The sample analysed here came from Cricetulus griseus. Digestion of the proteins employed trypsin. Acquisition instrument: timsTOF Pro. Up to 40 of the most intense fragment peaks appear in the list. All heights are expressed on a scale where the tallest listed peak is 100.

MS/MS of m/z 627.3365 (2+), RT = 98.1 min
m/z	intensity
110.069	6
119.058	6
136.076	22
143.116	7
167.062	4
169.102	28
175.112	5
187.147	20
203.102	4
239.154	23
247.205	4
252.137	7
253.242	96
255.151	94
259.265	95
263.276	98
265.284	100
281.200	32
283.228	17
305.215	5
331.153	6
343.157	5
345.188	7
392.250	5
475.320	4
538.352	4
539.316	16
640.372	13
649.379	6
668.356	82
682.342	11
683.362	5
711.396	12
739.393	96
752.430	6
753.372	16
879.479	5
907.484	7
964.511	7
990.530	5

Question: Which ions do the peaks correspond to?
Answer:
739.393: b4
668.356: b3
539.316: b2
711.396: a4
907.484: b6
990.530: b7-H2O
392.250: b1
305.215: intact tag

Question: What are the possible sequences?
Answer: (tmtpro)-SFEAPATIN - 0.95

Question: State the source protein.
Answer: Serine-threonine kinase receptor-associated protein (Strap, A0A8C2LHH8), residues 219 to 227 (other genes whose proteins hold it: 1).